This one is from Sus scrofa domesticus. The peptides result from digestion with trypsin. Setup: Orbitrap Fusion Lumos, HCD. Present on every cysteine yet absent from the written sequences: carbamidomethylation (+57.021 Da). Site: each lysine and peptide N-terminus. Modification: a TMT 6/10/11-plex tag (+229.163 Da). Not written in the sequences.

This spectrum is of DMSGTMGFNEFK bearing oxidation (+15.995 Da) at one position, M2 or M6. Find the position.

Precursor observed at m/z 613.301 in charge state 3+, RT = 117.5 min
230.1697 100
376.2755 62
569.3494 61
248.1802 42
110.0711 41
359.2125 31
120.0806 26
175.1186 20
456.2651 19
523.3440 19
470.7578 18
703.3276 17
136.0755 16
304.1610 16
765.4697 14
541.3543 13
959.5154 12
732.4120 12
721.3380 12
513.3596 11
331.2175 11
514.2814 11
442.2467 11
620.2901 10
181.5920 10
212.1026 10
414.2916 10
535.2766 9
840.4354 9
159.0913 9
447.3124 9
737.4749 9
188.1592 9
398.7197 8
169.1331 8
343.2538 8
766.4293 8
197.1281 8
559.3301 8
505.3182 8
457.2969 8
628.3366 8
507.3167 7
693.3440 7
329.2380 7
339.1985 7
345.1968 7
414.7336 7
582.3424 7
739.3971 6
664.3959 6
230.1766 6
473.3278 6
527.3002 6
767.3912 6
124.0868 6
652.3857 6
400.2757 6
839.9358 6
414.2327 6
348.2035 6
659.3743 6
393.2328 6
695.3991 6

Fits M6, not M2: b4 at 620.2901 and b5 at 721.3380. The modification is located at M6, i.e. DMSGTM[Oxidation]GFNEFK.

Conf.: 0.99
Peak assignments: y1 (376.2755) | y2 (523.3440) | y3 (652.3857) | y4 (766.4293) | b1 (345.1968) | b4 (620.2901) | b5 (721.3380) | b5-H2O (703.3276) | a3 (535.2766) | a5 (693.3440) | immonium F (120.0806) | intact tag (230.1697)